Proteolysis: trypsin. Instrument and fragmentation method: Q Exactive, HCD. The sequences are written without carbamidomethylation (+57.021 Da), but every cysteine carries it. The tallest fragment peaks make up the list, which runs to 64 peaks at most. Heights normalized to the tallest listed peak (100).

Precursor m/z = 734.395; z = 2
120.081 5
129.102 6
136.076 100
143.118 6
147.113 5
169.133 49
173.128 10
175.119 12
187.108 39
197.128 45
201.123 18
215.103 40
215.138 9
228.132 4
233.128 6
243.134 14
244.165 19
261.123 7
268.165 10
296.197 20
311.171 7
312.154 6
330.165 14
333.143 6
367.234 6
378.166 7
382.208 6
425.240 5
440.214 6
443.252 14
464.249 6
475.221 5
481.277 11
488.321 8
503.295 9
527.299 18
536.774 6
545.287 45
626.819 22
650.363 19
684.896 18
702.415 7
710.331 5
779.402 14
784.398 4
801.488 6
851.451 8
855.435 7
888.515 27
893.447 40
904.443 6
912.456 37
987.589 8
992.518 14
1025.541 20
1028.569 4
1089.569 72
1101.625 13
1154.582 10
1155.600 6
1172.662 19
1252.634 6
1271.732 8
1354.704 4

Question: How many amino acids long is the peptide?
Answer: A total of 13 residues.

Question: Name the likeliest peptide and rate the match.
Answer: ISLELGAQEPWPK
Certainty: confident, 99%
Other candidates: none

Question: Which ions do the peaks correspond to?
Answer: 147.113 is y1; 244.165 is y2; 527.299 is y4; 784.398 is y6; 855.435 is y7; 912.456 is y8; 1025.541 is y9; 1154.582 is y10; 1354.704 is y12; 201.123 is b2; 443.252 is b4; 129.102 is y1-H2O; 296.197 is b3-H2O; 425.240 is b4-H2O; 173.128 is a2
Likely interfering peptide: VPVANVSVVDLTVR (2+), giving 175.119 is y1; 197.128 is b2; 367.234 is b4; 481.277 is b5; 488.321 is y4; 702.415 is y6; 801.488 is y7; 888.515 is y8; 987.589 is y9; 1101.625 is y10; 1172.662 is y11; 1271.732 is y12